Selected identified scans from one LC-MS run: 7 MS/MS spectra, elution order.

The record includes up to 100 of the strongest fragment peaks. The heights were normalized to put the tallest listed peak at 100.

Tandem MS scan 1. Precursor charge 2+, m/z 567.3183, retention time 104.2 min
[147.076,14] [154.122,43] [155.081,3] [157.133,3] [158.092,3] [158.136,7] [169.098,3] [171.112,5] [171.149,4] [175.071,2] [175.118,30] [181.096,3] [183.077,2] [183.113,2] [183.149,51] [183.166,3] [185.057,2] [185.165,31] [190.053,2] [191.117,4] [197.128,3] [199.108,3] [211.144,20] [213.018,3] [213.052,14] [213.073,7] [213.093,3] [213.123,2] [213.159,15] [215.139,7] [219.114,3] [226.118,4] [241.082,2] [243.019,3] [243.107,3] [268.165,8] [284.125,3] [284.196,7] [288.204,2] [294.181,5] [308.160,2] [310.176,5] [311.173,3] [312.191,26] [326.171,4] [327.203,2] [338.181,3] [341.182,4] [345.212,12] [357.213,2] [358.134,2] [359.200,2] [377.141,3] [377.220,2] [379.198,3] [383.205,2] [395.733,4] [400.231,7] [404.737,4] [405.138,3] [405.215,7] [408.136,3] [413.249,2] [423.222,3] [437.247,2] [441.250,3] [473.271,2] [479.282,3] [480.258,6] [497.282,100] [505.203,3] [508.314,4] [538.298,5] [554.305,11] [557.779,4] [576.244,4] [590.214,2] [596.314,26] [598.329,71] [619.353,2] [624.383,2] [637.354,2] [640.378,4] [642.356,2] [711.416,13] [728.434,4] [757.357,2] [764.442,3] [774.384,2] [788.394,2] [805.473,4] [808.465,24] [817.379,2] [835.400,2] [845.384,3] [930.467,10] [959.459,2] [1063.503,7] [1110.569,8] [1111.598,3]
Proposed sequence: [-17.0265]-QLTPITPPQR - confident
Modified residues: cyclisation to pyroglutamate on the N-terminus; Bond coverage: 6 of 9; Protein's organism: Chlamydomonas reinhardtii; Precursor neutral mass: 1132.622 Da; Residues whose order the peaks leave open: Q1-T3, P8-Q9
Peak labels:
m/z 175.118: y1+
m/z 400.231: y3+
m/z 497.282: y4+
m/z 598.329: y5+
m/z 711.416: y6+
m/z 808.465: y7+
m/z 404.737: y7++
m/z 326.171: b3+
m/z 423.222: b4+
m/z 637.354: b6+
m/z 158.092: y1-NH3+
m/z 383.205: y3-NH3+
m/z 480.258: y4-NH3+
m/z 395.733: y7-H2O++
m/z 308.160: b3-H2O+
m/z 405.215: b4-H2O+
m/z 197.128: a2+
m/z 294.181: internal-LTP-H2O
m/z 312.191: internal-LTP

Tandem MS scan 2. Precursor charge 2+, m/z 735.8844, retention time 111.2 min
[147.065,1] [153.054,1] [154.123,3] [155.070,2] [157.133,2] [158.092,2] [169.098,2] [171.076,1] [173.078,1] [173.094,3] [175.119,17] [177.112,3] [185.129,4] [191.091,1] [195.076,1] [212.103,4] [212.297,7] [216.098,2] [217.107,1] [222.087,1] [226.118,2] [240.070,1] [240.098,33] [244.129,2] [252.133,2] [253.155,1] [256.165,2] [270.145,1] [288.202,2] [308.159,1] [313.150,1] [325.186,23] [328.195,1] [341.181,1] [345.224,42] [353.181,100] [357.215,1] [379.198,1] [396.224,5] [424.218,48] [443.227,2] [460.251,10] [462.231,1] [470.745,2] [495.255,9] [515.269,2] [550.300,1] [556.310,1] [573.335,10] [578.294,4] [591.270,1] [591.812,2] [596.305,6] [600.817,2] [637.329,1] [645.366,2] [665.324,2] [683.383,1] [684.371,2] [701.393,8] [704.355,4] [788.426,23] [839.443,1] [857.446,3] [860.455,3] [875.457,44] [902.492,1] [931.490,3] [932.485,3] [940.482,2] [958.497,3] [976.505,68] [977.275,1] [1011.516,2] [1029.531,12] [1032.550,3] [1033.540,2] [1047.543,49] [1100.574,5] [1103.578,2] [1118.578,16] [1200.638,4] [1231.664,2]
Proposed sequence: [-17.0265]-QQLAATSSQLDGLR - confident
Modified residues: cyclisation to pyroglutamate on the N-terminus; Bond coverage: 12 of 13; Protein's organism: Chlamydomonas reinhardtii; Precursor neutral mass: 1469.754 Da; Residues whose order the peaks leave open: Q1-Q2
Peak labels:
m/z 175.119: y1+
m/z 288.202: y2+
m/z 345.224: y3+
m/z 460.251: y4+
m/z 573.335: y5+
m/z 701.393: y6+
m/z 788.426: y7+
m/z 875.457: y8+
m/z 976.505: y9+
m/z 1047.543: y10+
m/z 1118.578: y11+
m/z 1231.664: y12+
m/z 240.098: b2+
m/z 353.181: b3+
m/z 424.218: b4+
m/z 495.255: b5+
m/z 596.305: b6+
m/z 1011.516: b10+
m/z 158.092: y1-NH3+
m/z 328.195: y3-NH3+
m/z 443.227: y4-NH3+
m/z 556.310: y5-NH3+
m/z 683.383: y6-H2O+
m/z 684.371: y6-NH3+
m/z 857.446: y8-H2O+
m/z 958.497: y9-H2O+
m/z 1029.531: y10-H2O+
m/z 515.269: y10-H2O++
m/z 1100.574: y11-H2O+
m/z 222.087: b2-H2O+
m/z 578.294: b6-H2O+
m/z 665.324: b7-H2O+
m/z 212.103: a2+
m/z 325.186: a3+
m/z 396.224: a4+
m/z 157.133: internal-LA-CO
m/z 173.094: internal-AT
m/z 185.129: internal-LA
m/z 216.098: internal-SQ
m/z 226.118: internal-AAT-H2O
m/z 244.129: internal-AAT
m/z 256.165: internal-LAA
m/z 357.215: internal-LAAT

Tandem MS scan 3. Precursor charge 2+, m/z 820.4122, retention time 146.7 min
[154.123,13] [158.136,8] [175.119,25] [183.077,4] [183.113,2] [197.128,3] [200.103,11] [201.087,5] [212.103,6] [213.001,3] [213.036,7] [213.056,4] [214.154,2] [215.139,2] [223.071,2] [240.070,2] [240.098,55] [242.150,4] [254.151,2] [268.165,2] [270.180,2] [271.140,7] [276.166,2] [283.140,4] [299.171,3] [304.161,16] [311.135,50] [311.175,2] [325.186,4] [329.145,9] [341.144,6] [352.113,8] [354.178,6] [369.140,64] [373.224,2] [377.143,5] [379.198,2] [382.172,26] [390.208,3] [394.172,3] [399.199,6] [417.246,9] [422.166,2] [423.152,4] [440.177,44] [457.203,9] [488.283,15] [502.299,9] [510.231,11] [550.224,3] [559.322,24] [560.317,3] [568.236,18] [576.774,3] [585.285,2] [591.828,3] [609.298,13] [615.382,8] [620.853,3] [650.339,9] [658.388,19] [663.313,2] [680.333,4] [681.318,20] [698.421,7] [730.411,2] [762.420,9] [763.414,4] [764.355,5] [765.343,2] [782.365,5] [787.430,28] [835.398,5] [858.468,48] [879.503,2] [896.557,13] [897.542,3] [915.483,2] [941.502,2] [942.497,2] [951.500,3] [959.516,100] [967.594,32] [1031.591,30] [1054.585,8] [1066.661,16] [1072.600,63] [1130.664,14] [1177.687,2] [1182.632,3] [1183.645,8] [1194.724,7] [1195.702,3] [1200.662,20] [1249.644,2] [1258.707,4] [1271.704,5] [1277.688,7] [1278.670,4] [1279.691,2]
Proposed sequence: [-17.0265]-QQEAQLTAEVAALER - confident
Modified residues: cyclisation to pyroglutamate on the N-terminus; Bond coverage: 13 of 14; Protein's organism: Chlamydomonas reinhardtii; Precursor neutral mass: 1638.810 Da; Residues whose order the peaks leave open: Q1-Q2
Peak labels:
m/z 175.119: y1+
m/z 304.161: y2+
m/z 417.246: y3+
m/z 488.283: y4+
m/z 559.322: y5+
m/z 658.388: y6+
m/z 787.430: y7+
m/z 858.468: y8+
m/z 959.516: y9+
m/z 1072.600: y10+
m/z 1200.662: y11+
m/z 1271.704: y12+
m/z 240.098: b2+
m/z 369.140: b3+
m/z 440.177: b4+
m/z 568.236: b5+
m/z 681.318: b6+
m/z 782.365: b7+
m/z 941.502: y9-H2O+
m/z 942.497: y9-NH3+
m/z 1054.585: y10-H2O+
m/z 591.828: y11-H2O++
m/z 223.071: b2-NH3+
m/z 352.113: b3-NH3+
m/z 422.166: b4-H2O+
m/z 423.152: b4-NH3+
m/z 550.224: b5-H2O+
m/z 663.313: b6-H2O+
m/z 764.355: b7-H2O+
m/z 765.343: b7-NH3+
m/z 835.398: b8-H2O+
m/z 212.103: a2+
m/z 341.144: a3+
m/z 183.077: internal-EA-H2O
m/z 197.128: internal-LT-H2O
m/z 200.103: internal-AQ
m/z 201.087: internal-EA
m/z 214.154: internal-QL-CO
m/z 215.139: internal-LT
m/z 242.150: internal-QL
m/z 311.135: internal-QEA-H2O
m/z 329.145: internal-QEA
m/z 457.203: internal-QEAQ

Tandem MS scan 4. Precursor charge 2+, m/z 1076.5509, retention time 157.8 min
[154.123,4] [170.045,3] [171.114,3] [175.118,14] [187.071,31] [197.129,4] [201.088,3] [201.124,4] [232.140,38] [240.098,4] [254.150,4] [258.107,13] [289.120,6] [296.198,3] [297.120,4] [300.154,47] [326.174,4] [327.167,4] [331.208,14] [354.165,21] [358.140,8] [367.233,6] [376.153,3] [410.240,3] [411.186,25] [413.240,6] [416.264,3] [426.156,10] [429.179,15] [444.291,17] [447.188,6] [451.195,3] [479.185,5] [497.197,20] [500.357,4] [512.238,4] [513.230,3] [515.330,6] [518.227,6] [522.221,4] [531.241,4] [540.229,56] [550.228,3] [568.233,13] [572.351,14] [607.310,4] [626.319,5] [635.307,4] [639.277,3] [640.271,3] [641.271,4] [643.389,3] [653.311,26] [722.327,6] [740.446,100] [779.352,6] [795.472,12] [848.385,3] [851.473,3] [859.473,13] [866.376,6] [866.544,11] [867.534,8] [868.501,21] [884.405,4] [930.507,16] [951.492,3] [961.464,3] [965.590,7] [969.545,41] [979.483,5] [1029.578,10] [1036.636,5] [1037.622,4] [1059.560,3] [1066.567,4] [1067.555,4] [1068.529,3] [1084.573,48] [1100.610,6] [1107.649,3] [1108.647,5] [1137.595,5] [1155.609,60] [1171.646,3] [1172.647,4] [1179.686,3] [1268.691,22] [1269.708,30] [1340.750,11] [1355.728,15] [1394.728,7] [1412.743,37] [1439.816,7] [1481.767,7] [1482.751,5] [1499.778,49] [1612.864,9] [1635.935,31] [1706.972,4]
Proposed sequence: [-17.0265]-QELGELSGSLADTQPAGALVGR - confident
Modified residues: cyclisation to pyroglutamate on the N-terminus; Bond coverage: 19 of 21; Protein's organism: Chlamydomonas reinhardtii; Precursor neutral mass: 2151.087 Da; Residues whose order the peaks leave open: Q1-L3
Peak labels:
m/z 175.118: y1+
m/z 232.140: y2+
m/z 331.208: y3+
m/z 444.291: y4+
m/z 515.330: y5+
m/z 572.351: y6+
m/z 643.389: y7+
m/z 740.446: y8+
m/z 868.501: y9+
m/z 969.545: y10+
m/z 1084.573: y11+
m/z 1155.609: y12+
m/z 1268.691: y13+
m/z 1355.728: y14+
m/z 1412.743: y15+
m/z 1499.778: y16+
m/z 1612.864: y17+
m/z 354.165: b3+
m/z 411.186: b4+
m/z 540.229: b5+
m/z 653.311: b6+
m/z 884.405: b9+
m/z 1068.529: b11+
m/z 851.473: y9-NH3+
m/z 1066.567: y11-H2O+
m/z 1137.595: y12-H2O+
m/z 1394.728: y15-H2O+
m/z 1481.767: y16-H2O+
m/z 1482.751: y16-NH3+
m/z 522.221: b5-H2O+
m/z 635.307: b6-H2O+
m/z 722.327: b7-H2O+
m/z 779.352: b8-H2O+
m/z 979.483: b10-H2O+
m/z 326.174: a3+
m/z 512.238: a5+
m/z 171.114: internal-LG
m/z 187.071: internal-GE
m/z 201.124: internal-LS
m/z 300.154: internal-ELG
m/z 327.167: internal-TQP
m/z 410.240: internal-PAGAL
m/z 413.240: internal-LGEL

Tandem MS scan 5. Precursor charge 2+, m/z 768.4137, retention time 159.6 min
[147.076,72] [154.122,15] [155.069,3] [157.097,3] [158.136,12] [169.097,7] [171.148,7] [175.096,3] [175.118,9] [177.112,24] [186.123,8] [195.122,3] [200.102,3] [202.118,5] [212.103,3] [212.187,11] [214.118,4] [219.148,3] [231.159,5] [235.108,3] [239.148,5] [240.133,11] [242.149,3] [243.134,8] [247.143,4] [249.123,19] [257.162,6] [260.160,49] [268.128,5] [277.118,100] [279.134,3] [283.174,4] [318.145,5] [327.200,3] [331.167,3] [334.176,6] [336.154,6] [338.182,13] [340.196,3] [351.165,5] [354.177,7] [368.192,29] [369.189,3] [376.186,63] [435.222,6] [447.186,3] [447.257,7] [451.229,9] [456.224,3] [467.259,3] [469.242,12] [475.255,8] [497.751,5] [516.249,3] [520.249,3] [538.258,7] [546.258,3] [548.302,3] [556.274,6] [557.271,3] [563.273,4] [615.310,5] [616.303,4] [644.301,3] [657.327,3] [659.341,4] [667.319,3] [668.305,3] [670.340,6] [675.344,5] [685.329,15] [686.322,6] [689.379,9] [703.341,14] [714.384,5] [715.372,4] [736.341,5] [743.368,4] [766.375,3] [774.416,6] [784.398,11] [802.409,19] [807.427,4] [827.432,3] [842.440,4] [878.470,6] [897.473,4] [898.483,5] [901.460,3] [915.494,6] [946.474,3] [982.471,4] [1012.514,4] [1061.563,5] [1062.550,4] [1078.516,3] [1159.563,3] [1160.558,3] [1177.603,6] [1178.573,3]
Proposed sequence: FEVVPAAQTSFVLQ - confident
Modified residues: none; Bond coverage: 7 of 13; Protein's organism: Chlamydomonas reinhardtii; Precursor neutral mass: 1534.813 Da; Residues whose order the peaks leave open: F1-E2, P5-A7, T9-V12
Peak labels:
m/z 147.076: y1+
m/z 260.160: y2+
m/z 1061.563: y10+
m/z 277.118: b2+
m/z 376.186: b3+
m/z 475.255: b4+
m/z 714.384: b7+
m/z 842.440: b8+
m/z 242.149: y2-H2O+
m/z 243.134: y2-NH3+
m/z 1012.514: b10-H2O+
m/z 1160.558: b11-NH3+
m/z 249.123: a2+
m/z 447.257: a4+
m/z 169.097: internal-PA
m/z 200.102: internal-AQ
m/z 219.148: internal-FV-CO
m/z 235.108: internal-SF
m/z 240.133: internal-PAA
m/z 247.143: internal-FV
m/z 318.145: internal-TSF-H2O
m/z 334.176: internal-SFV
m/z 336.154: internal-TSF
m/z 368.192: internal-PAAQ
m/z 435.222: internal-TSFV
m/z 469.242: internal-PAAQT
m/z 556.274: internal-PAAQTS

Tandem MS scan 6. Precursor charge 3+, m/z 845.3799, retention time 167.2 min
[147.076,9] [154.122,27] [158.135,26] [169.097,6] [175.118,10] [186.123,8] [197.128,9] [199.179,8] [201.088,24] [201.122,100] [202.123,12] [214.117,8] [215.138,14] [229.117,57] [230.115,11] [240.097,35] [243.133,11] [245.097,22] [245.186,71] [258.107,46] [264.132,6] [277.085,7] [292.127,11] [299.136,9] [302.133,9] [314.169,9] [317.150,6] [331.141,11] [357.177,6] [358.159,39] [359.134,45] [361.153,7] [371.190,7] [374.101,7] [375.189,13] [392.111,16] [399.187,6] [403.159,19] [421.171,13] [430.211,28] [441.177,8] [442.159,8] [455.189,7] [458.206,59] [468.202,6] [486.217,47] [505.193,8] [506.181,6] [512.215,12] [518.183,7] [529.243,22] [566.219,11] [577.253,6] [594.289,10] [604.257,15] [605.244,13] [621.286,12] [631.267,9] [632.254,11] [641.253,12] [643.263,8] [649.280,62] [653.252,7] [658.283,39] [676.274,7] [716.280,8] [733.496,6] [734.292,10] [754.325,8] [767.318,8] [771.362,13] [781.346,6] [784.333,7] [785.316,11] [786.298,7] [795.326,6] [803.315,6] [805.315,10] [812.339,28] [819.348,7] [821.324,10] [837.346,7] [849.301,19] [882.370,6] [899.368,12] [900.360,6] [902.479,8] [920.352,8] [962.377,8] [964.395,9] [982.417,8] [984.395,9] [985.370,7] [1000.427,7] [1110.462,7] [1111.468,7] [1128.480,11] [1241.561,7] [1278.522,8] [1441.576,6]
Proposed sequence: DIEQYYSTQIDEM[+15.9949]PM[+15.9949]NVAELI - confident
Modified residues: oxidation on M13 and oxidation on M15; Bond coverage: 10 of 20; Protein's organism: Chlamydomonas reinhardtii; Precursor neutral mass: 2533.118 Da; Residues whose order the peaks leave open: D1-I2, D11-E19
Peak labels:
m/z 245.186: y2+
m/z 229.117: b2+
m/z 358.159: b3+
m/z 486.217: b4+
m/z 649.280: b5+
m/z 812.339: b6+
m/z 899.368: b7+
m/z 1000.427: b8+
m/z 1128.480: b9+
m/z 1241.561: b10+
m/z 468.202: b4-H2O+
m/z 631.267: b5-H2O+
m/z 632.254: b5-NH3+
m/z 795.326: b6-NH3+
m/z 982.417: b8-H2O+
m/z 1110.462: b9-H2O+
m/z 1111.468: b9-NH3+
m/z 201.122: a2+
m/z 621.286: a5+
m/z 314.169: internal-AEL
m/z 357.177: internal-QID
m/z 359.134: internal-PM[+15.9949]N
m/z 361.153: internal-M[+15.9949]NV
m/z 371.190: internal-IEQ
m/z 374.101: internal-DEM[+15.9949]-H2O
m/z 392.111: internal-DEM[+15.9949]
m/z 403.159: internal-EQY-H2O
m/z 421.171: internal-EQY
m/z 455.189: internal-QYY
m/z 458.206: internal-PM[+15.9949]NV
m/z 505.193: internal-IDEM[+15.9949]
m/z 529.243: internal-PM[+15.9949]NVA
m/z 658.283: internal-PM[+15.9949]NVAE

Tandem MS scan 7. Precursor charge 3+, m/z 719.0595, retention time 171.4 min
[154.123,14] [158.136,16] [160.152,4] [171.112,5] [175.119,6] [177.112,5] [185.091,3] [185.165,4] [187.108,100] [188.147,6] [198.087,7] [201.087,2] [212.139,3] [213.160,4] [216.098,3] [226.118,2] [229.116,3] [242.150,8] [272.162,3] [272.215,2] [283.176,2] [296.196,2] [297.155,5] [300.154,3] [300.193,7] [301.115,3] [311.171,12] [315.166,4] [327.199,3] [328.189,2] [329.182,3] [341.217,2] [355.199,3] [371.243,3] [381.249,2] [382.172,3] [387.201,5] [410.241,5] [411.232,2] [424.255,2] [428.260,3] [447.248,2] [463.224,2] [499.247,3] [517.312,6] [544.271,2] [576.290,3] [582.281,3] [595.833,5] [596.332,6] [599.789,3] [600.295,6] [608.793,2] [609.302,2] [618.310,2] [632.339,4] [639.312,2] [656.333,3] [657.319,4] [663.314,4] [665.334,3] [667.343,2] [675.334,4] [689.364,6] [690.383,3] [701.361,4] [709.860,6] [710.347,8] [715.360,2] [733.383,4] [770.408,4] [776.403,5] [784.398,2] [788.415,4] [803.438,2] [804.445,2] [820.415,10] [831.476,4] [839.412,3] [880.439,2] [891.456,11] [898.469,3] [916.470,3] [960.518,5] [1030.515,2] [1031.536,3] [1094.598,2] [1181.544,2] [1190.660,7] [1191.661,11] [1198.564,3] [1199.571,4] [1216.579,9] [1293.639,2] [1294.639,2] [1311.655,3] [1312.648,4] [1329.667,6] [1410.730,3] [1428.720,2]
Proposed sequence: VATTSGTGLQNGELVLQSVLPA - confident
Modified residues: none; Bond coverage: 12 of 21; Protein's organism: Chlamydomonas reinhardtii; Precursor neutral mass: 2154.157 Da; Residues whose order the peaks leave open: V1-A2, T4-T7, G12-E13, L16-V19, P21-A22
Peak labels:
m/z 187.108: y2+
m/z 300.193: y3+
m/z 171.112: b2+
m/z 272.162: b3+
m/z 618.310: b7+
m/z 675.334: b8+
m/z 788.415: b9+
m/z 916.470: b10+
m/z 1030.515: b11+
m/z 1216.579: b13+
m/z 1329.667: b14+
m/z 1428.720: b15+
m/z 381.249: y4-H2O+
m/z 596.332: y6-H2O+
m/z 355.199: b4-H2O+
m/z 499.247: b6-H2O+
m/z 600.295: b7-H2O+
m/z 657.319: b8-H2O+
m/z 770.408: b9-H2O+
m/z 898.469: b10-H2O+
m/z 1198.564: b13-H2O+
m/z 1199.571: b13-NH3+
m/z 1311.655: b14-H2O+
m/z 1312.648: b14-NH3+
m/z 1410.730: b15-H2O+
m/z 198.087: internal-GTG-H2O
m/z 216.098: internal-GTG
m/z 297.155: internal-QSV-H2O
m/z 300.154: internal-GEL
m/z 301.115: internal-NGE
m/z 311.171: internal-LQS-H2O
m/z 315.166: internal-QSV
m/z 329.182: internal-LQS
m/z 341.217: internal-VLQ

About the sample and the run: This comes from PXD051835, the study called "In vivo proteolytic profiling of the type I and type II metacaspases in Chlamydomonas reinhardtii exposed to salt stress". The sample was taken from Chlamydomonas reinhardtii. The study maps in vivo protease substrates of the two metacaspases (type I and type II) of the green alga Chlamydomonas reinhardtii under standard conditions and salt stress. Wild type and each metacaspase mutant were differentially labelled at protein N-termini, mixed 1:1, and N-terminal peptides enriched, giving four mixed samples (two mutants by two conditions). Cell lysis, protein N-termini and lysines butyrylated with light (wild type) or heavy 13C4 (mutant) NHS-butyrate, 1:1 mixing, ArgC-like trypsin digestion, SCX N-terminal peptide enrichment, methionine oxidation; nanoLC C18, Q Exactive HF DDA top-8. Recorded for this sample: material: cells; extract: N-terminal peptides enriched by strong cation exchange; mix: wild type (light label) and metacaspase mutant (heavy label). The protease here was trypsin. Mass spectrometer Q Exactive HF, fragmentation HCD.